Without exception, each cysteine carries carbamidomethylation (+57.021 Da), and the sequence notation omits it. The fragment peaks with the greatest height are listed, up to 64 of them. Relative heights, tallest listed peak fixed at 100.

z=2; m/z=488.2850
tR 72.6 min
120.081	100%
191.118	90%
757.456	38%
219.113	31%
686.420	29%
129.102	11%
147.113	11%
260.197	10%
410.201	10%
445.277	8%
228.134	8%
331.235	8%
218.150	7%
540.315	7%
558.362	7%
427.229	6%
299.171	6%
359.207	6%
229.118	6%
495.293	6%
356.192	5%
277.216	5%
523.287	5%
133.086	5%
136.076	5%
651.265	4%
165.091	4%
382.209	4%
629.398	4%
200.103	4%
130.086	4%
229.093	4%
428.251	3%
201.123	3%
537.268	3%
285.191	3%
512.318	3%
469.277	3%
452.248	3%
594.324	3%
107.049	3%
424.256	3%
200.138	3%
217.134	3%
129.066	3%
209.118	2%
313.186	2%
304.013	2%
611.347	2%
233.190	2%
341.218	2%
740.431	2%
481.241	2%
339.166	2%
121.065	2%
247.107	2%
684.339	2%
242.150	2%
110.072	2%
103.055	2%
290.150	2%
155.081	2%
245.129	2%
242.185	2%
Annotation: 147.113 [y1 +K], 218.150 [y2 +A], 331.235 [y3 +L], 445.277 [y4 +N], 558.362 [y5 +L], 629.398 [y6 +A], 686.420 [y7 +G], 757.456 [y8 +A], 219.113 [b2 +AF], 290.150 [b3 +A], 129.102 [y1-18], 130.086 [y1-17], 200.138 [y2-18], 201.123 [y2-17], 428.251 [y4-17], 740.431 [y8-17], 191.118 [a2], 129.066 [int. AG], 200.103 [int. AGA], 228.134 [int. LN], 242.150 [int. GAL], 299.171 [int. ALN], 313.186 [int. AGAL], 341.218 [int. LNL], 356.192 [int. GALN], 120.081 [immonium F]
Call: AFAGALNLAK
Estimated probability: 0.99
Could also be: none in contention
Modifications: none
Mass error: +0.5 ppm
Share of listed intensity explained: 73%
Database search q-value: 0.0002
Protein's organism: Helicobacter cinaedi
Measured neutral mass: 974.555 Da

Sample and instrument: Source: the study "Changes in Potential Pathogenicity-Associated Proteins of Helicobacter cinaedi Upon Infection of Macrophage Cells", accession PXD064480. This one is from Helicobacter cinaedi CCUG 18818 = ATCC BAA-847. Conditions of this sample: strain: ATCC BAA-847. Proteins were cut into peptides with trypsin. Instrument = Q Exactive HF.